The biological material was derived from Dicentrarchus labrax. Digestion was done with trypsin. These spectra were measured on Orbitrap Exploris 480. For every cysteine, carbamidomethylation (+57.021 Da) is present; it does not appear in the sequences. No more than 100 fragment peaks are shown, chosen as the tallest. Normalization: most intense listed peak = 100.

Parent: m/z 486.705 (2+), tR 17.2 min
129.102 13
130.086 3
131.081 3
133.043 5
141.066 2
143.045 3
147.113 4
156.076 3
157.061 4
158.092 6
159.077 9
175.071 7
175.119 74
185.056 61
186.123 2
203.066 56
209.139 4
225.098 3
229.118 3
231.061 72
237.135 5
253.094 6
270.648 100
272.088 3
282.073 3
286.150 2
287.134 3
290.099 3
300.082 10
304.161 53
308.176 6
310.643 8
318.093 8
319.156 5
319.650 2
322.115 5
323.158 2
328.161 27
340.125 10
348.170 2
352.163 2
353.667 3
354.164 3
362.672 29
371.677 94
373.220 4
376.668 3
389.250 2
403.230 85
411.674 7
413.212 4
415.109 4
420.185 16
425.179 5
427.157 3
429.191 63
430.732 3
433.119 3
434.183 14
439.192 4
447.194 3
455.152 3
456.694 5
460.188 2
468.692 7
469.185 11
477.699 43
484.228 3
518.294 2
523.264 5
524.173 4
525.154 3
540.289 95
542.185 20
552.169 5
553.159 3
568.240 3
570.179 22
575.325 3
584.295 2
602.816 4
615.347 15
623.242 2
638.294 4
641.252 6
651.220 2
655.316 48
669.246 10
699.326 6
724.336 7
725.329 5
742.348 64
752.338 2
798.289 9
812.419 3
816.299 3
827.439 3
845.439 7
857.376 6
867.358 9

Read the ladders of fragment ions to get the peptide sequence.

The 2+ precursor at m/z 486.705 corresponds to a neutral mass of 971.395 Da.

Reading the y ions from the C-terminus, with water plus a proton (19.018) as the start:
y1 175.119: +156.101 = R
y2 304.161: +129.042 = E
y3 403.230: +99.069 = V
y4 540.289: +137.059 = H
y5 655.316: +115.027 = D
y6 742.348: +87.032 = S
y7 857.376: +115.028 = D
Mass difference, last y ion to MH+: 115.03 = D

We read the b series from the N-terminus, starting from a proton (1.007):
b2 231.061: +230.054 = possibly D + D
b3 318.093: +87.032 = S
b4 433.119: +115.026 = D
b5 570.179: +137.060 = H
b6 669.246: +99.067 = V
b7 798.289: +129.043 = E
Last b ion to whole peptide (MH+, less water): 156.10 = R

The match is DDSDHVER (calculated mass 971.394 Da).

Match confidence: almost certain, 99%
Ions assigned:
y1-NH3	158.09
y1	175.12
a2	203.07
internal-HV-CO	209.14
internal-DH-CO	225.10
internal-VE	229.12
b2	231.06
internal-HV	237.14
internal-DH	253.09
y4++	270.65
y2-H2O	286.15
y2-NH3	287.13
a3	290.10
b3-H2O	300.08
y2	304.16
b3	318.09
y5-H2O++	319.16
y5-NH3++	319.65
internal-SDH-H2O	322.12
y5++	328.16
internal-SDH	340.13
internal-DHV	352.16
y6-H2O++	362.67
y6++	371.68
y3	403.23
b4-H2O	415.11
y7-H2O++	420.19
y7++	429.19
b4	433.12
internal-SDHV	439.19
internal-DSDH	455.15
parent-H2O++	477.70
y4-NH3	523.26
y4	540.29
a5	542.19
b5-H2O	552.17
b5	570.18
y5-NH3	638.29
a6	641.25
y5	655.32
b6	669.25
y6-H2O	724.34
y6	742.35
b7	798.29
y7	857.38